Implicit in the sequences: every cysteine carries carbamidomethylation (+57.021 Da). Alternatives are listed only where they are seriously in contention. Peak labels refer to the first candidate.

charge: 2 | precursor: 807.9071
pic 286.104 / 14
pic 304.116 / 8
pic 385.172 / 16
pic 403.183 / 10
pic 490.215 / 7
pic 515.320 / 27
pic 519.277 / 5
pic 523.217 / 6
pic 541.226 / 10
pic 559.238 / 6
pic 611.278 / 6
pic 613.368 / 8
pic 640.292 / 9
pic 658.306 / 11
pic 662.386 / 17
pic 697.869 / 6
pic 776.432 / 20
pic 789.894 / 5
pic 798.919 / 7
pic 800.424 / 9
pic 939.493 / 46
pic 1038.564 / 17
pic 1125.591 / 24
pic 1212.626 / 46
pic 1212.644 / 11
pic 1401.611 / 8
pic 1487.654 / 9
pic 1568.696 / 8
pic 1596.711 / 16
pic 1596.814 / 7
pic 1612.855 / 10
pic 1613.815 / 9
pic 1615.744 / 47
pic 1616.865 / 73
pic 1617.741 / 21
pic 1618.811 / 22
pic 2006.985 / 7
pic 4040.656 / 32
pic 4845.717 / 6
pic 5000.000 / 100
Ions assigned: 515.320 = y5+, 662.386 = y6+, 776.432 = y7+, 939.493 = y8+, 1038.564 = y9+, 1125.591 = y10+, 1212.626 = y11+, 304.116 = b3+, 403.183 = b4+, 490.215 = b5+, 697.869 = y13-H2O++, 286.104 = b3-H2O+, 385.172 = b4-H2O+, 559.238 = b6-H2O+, 658.306 = b7-H2O+
Interpretation: DSTVSSVYNFPALSK
Estimated confidence: 0.99
Chemical formula: C72H111N17O25 | Cleavages seen: 8 of 14 | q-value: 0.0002 | Observed mass: 1613.800 Da

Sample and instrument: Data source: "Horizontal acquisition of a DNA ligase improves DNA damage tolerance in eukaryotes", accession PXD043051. This one is from Adineta vaga. The sample: material: whole animal soluble protein extract. Digestion: trypsin. Note that the instrument was timsTOF Pro.